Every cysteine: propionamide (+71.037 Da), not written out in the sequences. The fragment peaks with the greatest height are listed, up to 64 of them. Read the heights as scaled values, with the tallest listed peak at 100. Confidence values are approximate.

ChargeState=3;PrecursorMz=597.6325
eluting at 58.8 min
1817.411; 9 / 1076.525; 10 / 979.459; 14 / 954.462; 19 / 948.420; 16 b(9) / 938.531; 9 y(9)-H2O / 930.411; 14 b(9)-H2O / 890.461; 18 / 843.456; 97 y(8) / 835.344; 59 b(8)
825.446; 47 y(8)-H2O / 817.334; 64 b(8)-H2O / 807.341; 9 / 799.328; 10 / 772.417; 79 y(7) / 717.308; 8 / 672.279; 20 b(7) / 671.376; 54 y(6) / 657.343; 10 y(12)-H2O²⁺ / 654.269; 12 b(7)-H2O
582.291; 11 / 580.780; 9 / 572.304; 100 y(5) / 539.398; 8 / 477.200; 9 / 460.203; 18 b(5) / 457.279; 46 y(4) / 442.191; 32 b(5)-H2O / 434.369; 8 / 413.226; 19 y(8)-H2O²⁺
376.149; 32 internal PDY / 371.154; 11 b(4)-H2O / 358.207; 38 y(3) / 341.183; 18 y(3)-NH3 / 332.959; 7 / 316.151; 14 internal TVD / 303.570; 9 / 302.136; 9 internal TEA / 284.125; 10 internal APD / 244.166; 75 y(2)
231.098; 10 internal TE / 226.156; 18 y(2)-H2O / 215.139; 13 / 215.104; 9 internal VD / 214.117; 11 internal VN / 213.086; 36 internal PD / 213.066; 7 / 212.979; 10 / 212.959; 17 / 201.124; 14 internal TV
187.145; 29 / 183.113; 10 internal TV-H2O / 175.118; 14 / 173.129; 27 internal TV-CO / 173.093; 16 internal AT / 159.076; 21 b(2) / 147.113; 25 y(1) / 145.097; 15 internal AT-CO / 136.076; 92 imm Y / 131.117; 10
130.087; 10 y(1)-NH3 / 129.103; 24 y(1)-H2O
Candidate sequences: {"TGTEAPDYLATVDVNPK": "very strong"}
Mods: none | Formula: C78H123N19O29 | Bonds covered: 12 of 16 | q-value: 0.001 | Cleavage: one end was not made by the enzyme

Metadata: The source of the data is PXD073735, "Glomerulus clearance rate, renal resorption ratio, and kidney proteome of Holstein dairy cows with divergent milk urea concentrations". The biological material was derived from Bos taurus. Recorded for this sample: strain: German Holstein; material: kidney cortex and medulla; medium: total mixed ration, 15% crude protein. Cleavage enzyme: trypsin. The instrument used was Q Exactive HF.